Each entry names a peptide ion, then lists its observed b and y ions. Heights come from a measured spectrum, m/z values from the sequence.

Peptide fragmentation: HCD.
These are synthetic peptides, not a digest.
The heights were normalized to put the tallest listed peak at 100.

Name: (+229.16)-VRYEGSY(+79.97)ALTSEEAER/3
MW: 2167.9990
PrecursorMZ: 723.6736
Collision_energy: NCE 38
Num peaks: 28
175.12 100 y1
243.17 30 b2++
304.16 6 y2
324.71 7 b3++
329.24 8 b1
375.20 25 y3
389.23 54 b4++
417.74 22 b5++
461.25 43 b6++
485.34 5 b2
504.24 30 y4
582.77 30 b7++
618.29 47 b8++
633.28 17 y5
674.83 21 b9++
720.32 45 y6
725.35 6 b10++
821.36 54 y7
833.39 3 b12++
897.91 3 b13++
934.45 19 y8
997.95 11 b15++
1005.48 13 y9
1235.57 3 b8
1248.51 3 y10
1335.55 2 y11
1348.65 2 b9
1392.57 6 y12

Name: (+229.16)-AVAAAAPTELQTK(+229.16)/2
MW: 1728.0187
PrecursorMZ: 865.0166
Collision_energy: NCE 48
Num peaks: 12
301.21 100 b1
376.28 22 y1
400.28 74 b2
471.31 83 b3
477.32 19 y2
542.35 76 b4
605.38 7 y3
613.39 43 b5
684.42 16 b6
718.47 4 y4
847.51 2 y5
1045.61 3 y7

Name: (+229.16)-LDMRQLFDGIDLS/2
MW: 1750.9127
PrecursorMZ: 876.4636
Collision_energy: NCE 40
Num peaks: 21
106.05 1 y1
219.13 4 y2
343.25 15 b1
458.28 69 b2
493.79 7 b6++
567.32 10 b7++
589.32 15 b3
624.83 100 b8++
653.34 33 b9++
709.89 11 b10++
745.42 8 b4
767.40 61 b11++
823.94 1 b12++
873.48 2 b5
986.57 2 b6
1133.63 2 b7
1248.66 7 b8
1294.65 9 y11
1305.68 5 b9
1409.67 1 y12
1533.79 1 b11

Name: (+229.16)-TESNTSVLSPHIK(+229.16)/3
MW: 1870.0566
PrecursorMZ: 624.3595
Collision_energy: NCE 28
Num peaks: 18
313.71 35 y3++
362.24 100 y4++
376.28 50 y1
405.76 20 y5++
462.30 13 y6++
489.36 38 y2
626.42 23 y3
661.34 4 b4
691.86 21 b11++
723.47 68 y4
748.40 9 b12++
762.38 6 b5
810.50 26 y5
849.42 23 b6
923.59 12 y6
948.48 28 b7
1061.57 19 b8
1148.60 31 b9

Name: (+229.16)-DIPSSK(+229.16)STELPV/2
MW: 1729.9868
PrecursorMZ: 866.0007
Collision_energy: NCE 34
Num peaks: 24
215.14 30 y2
328.22 2 y3
345.20 72 b1
458.28 31 b2
543.83 7 b6++
555.33 3 b3
587.35 6 b7++
637.36 3 y10++
637.87 14 b8++
642.37 3 b4
702.39 100 b9++
729.40 2 b5
758.93 49 b10++
807.46 2 b11++
1002.60 1 y7
1086.66 1 b6
1089.64 1 y8
1173.69 2 b7
1176.67 1 y9
1273.72 7 y10
1274.74 3 b8
1386.80 1 y11
1403.78 4 b9
1516.86 2 b10

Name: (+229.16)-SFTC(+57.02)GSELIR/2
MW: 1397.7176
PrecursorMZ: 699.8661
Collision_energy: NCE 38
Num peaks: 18
175.12 100 y1
288.20 11 y2
317.20 34 b1
401.29 33 y3
464.27 20 b2
530.33 3 y4
565.32 18 b3
617.36 3 y5
674.38 10 y6
725.35 11 b4
782.37 15 b5
834.41 11 y7
869.40 19 b6
935.46 14 y8
998.45 57 b7
1082.53 16 y9
1111.53 22 b8
1224.61 10 b9

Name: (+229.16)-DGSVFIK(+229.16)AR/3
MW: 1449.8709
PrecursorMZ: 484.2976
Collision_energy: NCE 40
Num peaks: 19
175.12 61 y1
246.16 8 y2
302.21 4 y3++
345.20 100 b1
358.75 4 y4++
402.22 6 b2
432.29 6 y5++
481.82 3 y6++
489.25 31 b3
525.34 4 y7++
553.85 88 y8++
588.32 43 b4
603.37 21 b7++
638.89 16 b8++
716.50 5 y4
735.39 22 b5
848.47 5 b6
863.57 7 y5
1106.69 4 y8

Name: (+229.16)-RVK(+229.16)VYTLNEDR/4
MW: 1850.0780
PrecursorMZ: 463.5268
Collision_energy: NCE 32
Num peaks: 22
175.12 94 y1
193.64 8 b1++
281.54 9 b3+++
290.15 53 y2
368.91 10 b5+++
386.27 6 b1
402.60 27 b6+++
419.19 19 y3
440.29 24 b7+++
471.34 6 b4++
478.31 52 b8+++
521.32 49 b9+++
533.23 92 y4
552.87 16 b5++
559.66 100 b10+++
603.39 33 b6++
646.32 42 y5
659.93 14 b7++
716.96 28 b8++
733.41 5 y10++
747.36 25 y6
910.43 11 y7

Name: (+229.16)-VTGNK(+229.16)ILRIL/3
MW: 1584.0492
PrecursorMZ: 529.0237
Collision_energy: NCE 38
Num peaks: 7
245.19 10 y2
329.24 30 b1
479.81 100 b5++
536.35 70 b6++
578.39 10 y8++
592.89 30 b7++
628.92 30 y9++

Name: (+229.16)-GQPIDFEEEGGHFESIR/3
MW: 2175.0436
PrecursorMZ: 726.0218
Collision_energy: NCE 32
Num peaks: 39
175.12 22 y1
287.19 4 b1
288.20 4 y2
326.18 13 y5++
375.24 15 y3
394.71 23 y6++
415.25 77 b2
423.22 8 y7++
451.73 21 y8++
504.28 17 y4
512.30 3 b3
516.25 10 y9++
580.77 9 y10++
625.39 29 b4
645.29 4 y11++
651.35 41 y5
718.83 9 y12++
740.41 100 b5
763.36 9 b12++
776.34 4 y13++
788.40 16 y6
836.89 3 b13++
845.43 15 y7
881.41 4 y15++
887.48 26 b6
901.42 5 b14++
902.45 53 y8
944.93 3 b15++
945.44 3 y16++
1016.53 25 b7
1031.49 32 y9
1145.57 12 b8
1160.53 27 y10
1274.61 8 b9
1289.58 12 y11
1331.63 3 b10
1388.65 11 b11
1436.64 6 y12
1551.67 7 y13

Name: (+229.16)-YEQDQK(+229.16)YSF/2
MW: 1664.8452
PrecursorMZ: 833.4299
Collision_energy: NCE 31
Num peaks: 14
393.23 24 b1
522.28 32 b2
625.84 51 b6++
650.33 13 b3
707.37 55 b7++
750.89 44 b8++
765.36 100 b4
773.44 18 y4
893.42 16 b5
901.50 69 y5
1016.53 16 y6
1144.58 19 y7
1250.68 1 b6
1273.63 23 y8

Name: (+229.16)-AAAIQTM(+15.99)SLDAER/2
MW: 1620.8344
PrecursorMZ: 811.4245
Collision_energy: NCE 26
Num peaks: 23
175.12 46 y1
301.21 36 b1
304.16 4 y2
372.24 30 b2
375.20 100 y3
443.28 36 b3
490.23 7 y4
556.37 39 b4
684.42 23 b5
690.34 8 y6
785.47 15 b6
837.38 5 y7
932.51 5 b7
938.42 11 y8
1019.54 3 b8
1066.48 15 y9
1132.62 4 b9
1179.57 10 y10
1247.65 41 b10
1250.60 10 y11
1318.69 3 b11
1321.64 14 y12
1447.73 18 b12

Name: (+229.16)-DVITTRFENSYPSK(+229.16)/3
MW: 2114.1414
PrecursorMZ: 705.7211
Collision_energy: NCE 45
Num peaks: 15
280.68 4 y3++
345.20 100 b1
376.28 39 y1
444.27 63 b2
458.28 5 b6++
463.31 25 y2
557.35 39 b3
560.36 49 y3
596.33 2 b8++
653.35 2 b9++
658.40 16 b4
723.42 6 y4
759.45 5 b5
810.46 2 y5
924.50 1 y6